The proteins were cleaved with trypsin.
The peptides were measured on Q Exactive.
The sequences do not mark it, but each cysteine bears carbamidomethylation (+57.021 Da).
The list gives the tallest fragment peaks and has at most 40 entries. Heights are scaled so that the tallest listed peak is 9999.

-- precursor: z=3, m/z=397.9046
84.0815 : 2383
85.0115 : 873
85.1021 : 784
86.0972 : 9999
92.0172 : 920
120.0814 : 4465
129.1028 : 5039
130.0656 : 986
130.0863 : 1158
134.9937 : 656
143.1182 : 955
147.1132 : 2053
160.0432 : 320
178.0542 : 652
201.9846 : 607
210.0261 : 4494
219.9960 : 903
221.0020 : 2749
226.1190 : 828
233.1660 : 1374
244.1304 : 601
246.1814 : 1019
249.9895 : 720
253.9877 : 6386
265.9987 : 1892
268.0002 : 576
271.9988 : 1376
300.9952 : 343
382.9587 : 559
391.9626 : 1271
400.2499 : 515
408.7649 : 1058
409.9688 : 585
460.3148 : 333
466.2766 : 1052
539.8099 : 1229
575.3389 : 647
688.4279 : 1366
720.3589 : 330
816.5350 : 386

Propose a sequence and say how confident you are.
LFDKIDTIVK (99%)

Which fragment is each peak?
86.0972 is imm. L/I, 129.1028 is y1-H2O+, 120.0814 is imm. F, 84.0815 is imm. K-NH3, 147.1132 is y1+, 233.1660 is a2+, 688.4279 is y6+, 539.8099 is y9++, 130.0863 is y1-NH3+, 408.7649 is y7++, 466.2766 is y8++, 246.1814 is y2+, 575.3389 is y5+, 244.1304 is b4-NH3++, 400.2499 is y7-NH3++, 460.3148 is y4+

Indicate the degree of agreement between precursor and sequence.
The computed m/z is 397.9043; the error is therefore +0.8 ppm.

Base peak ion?
That peak, m/z 86.0972, is imm. L/I: the immonium ion of leucine or isoleucine.

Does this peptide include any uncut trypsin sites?
1 skipped, after K4.